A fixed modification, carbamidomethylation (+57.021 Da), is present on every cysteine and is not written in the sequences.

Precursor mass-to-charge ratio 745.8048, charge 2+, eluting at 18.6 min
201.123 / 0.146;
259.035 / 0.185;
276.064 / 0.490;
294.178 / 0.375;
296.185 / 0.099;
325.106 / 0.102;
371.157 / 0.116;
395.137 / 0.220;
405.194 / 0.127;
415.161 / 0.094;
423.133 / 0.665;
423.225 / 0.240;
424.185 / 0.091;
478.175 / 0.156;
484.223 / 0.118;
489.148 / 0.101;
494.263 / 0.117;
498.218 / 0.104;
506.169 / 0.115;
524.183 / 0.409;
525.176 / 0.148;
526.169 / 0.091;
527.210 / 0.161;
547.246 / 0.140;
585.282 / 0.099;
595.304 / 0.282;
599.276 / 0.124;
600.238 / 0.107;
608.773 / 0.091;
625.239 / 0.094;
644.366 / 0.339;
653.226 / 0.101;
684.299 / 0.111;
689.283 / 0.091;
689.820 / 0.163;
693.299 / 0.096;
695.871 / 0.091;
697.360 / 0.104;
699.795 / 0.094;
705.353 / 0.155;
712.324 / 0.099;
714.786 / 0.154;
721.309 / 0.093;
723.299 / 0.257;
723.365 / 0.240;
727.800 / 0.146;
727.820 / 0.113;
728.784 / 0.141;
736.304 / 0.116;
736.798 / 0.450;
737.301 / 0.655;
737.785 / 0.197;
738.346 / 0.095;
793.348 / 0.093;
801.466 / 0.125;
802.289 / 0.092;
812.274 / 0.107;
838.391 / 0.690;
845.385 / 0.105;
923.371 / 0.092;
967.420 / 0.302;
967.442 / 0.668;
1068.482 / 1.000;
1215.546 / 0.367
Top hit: CDFTEDQTAEFK
Probability: 99%
Modifications: only the fixed ones | Precursor mass error: -5.4 ppm | Bonds covered: 9 of 11 | Protein's organism: Homo sapiens | Stretches of unproven order: C1-D2, F11-K12
Ion assignments: {"276.06": "b2", "294.18": "y2", "395.14": "a3", "423.13": "b3", "423.23": "y3", "484.22": "y8++", "494.26": "y4", "506.17": "b4-H2O", "524.18": "b4", "595.30": "y5", "599.28": "y10-H2O++", "653.23": "b5", "705.35": "y6-H2O", "723.37": "y6", "736.80": "precursor-H2O++", "737.30": "precursor-NH3++", "838.39": "y7", "967.44": "y8", "1068.48": "y9", "1215.55": "y10"}

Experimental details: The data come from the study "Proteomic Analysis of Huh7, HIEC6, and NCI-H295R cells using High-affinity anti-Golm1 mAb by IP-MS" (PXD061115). Species of origin: Homo sapiens. Cell lysates immunoprecipitated with anti-Golm1 mAb or IgG on beads, eluted, digested for proteomics; LC-MS/MS on Bruker timsTOF. The sample: strain: NCI-H295R; treatment: control IgG pull-down; extract: immunoprecipitation. Protease: trypsin. Measured on Bruker Daltonics timsTOF series.